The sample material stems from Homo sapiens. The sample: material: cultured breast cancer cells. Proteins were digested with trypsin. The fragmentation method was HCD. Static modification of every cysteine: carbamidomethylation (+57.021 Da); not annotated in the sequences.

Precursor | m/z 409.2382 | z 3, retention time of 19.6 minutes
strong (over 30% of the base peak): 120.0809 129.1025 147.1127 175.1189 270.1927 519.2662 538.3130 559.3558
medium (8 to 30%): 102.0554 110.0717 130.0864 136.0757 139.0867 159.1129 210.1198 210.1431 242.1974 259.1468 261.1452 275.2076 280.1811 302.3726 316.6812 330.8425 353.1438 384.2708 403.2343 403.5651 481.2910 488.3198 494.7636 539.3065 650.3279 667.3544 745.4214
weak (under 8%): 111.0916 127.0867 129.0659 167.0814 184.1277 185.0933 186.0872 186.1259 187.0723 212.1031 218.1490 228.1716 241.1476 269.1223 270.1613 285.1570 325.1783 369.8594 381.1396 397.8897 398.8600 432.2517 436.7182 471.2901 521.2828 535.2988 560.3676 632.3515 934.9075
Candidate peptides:
* RIPNGEANVKK, probability 0.99
Formula: C52H92N18O16 | Observed mass: 1224.693 Da | Residues whose order the peaks leave open: N8-V9
Peak assignments: y1 147.1127 | y2 275.2076 | y4 488.3198 | y5 559.3558 | y5^2 280.1811 | y7 745.4214 | y10^2 535.2988 | b2 270.1927 | b3^2 184.1277 | b4 481.2910 | b4^2 241.1476 | b5 538.3130 | b6 667.3544 | y1-18 129.1025 | y1-17 130.0864 | y4-17 471.2901 | b2-17^2 127.0867 | b3-18^2 175.1189 | b5-17 521.2828 | b5-17^2 261.1452 | b6-17 650.3279 | b6-18^2 325.1783 | a2 242.1974 | p-18^3 403.2343 | p-17^3 403.5651 | int. AN 186.0872 | int. GE 187.0723 | int. PN 212.1031 | int. VK 228.1716 | int. PNG 269.1223 | int. ANV 285.1570 | Imm-E 102.0554